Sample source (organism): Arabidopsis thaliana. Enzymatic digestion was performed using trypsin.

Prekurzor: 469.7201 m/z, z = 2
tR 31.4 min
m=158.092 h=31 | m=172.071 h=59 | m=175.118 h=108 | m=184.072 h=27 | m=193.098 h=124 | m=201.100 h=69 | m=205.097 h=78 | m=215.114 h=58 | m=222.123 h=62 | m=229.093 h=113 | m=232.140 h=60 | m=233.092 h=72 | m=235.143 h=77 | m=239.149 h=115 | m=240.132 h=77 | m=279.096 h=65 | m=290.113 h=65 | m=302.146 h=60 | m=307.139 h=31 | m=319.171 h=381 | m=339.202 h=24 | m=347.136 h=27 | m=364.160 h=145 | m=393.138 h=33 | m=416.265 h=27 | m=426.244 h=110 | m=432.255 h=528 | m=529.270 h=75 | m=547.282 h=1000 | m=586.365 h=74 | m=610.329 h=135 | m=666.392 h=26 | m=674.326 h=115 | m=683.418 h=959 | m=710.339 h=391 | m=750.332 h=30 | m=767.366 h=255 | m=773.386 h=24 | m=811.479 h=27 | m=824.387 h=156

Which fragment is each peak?
mz,ion
175.118,y_1 +R
232.140,y_2 +G
319.171,y_3 +S
432.255,y_4 +L
547.282,y_5 +D
710.339,y_6 +Y
767.366,y_7 +G
824.387,y_8 +G
172.071,b_3 +GGG
229.093,b_4 +G
158.092,y_1-NH3
215.114,y_2-NH3
302.146,y_3-NH3
529.270,y_5-H2O
750.332,y_7-NH3
279.096,int(YD)
393.138,int(GGYD)

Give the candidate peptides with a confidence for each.
1) GGGGYDLSGR (99%)

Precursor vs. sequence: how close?
Referenced to the computed m/z of 469.7200, the error is +0.3 ppm.

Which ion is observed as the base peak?
m/z 547.282: y_5, the last 5 residues (DLSGR), charge 1+.

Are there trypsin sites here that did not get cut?
Zero missed sites.

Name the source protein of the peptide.
AT-hook motif nuclear-localized protein 14 (AHL14, A1L4X7), residues 385 to 394 (shared; other genes: 2).